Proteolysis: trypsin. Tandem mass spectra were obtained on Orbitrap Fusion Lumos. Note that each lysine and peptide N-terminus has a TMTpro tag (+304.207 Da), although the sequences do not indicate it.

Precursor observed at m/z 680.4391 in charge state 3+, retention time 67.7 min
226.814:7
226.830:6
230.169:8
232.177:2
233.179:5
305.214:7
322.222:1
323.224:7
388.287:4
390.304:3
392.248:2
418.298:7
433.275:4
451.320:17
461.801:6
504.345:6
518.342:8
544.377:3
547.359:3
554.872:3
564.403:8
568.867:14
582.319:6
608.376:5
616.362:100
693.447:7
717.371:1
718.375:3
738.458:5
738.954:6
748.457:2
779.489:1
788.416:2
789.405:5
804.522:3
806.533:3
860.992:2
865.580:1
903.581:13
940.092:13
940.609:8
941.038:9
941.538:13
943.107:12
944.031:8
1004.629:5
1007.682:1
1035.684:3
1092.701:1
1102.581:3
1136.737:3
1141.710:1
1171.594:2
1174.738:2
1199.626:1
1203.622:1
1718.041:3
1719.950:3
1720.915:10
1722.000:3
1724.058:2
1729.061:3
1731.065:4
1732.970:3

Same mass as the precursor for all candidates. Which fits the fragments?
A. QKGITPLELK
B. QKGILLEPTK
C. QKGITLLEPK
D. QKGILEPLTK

A, namely QKGITPLELK.

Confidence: 0.99
Marked peaks: y1 at 451.320, y2 at 564.403, y3 at 693.447, y4 at 806.533, y5 at 903.581, y6 at 1004.629, y8 at 1174.738, y8+++ at 392.248, b1 at 433.275, b2 at 865.580, b3++ at 461.801, b4 at 1035.684, b4++ at 518.342, b5 at 1136.737, b5++ at 568.867, b8++ at 738.458, a4 at 1007.682, whole tag at 305.214, b8++ isotope at 738.954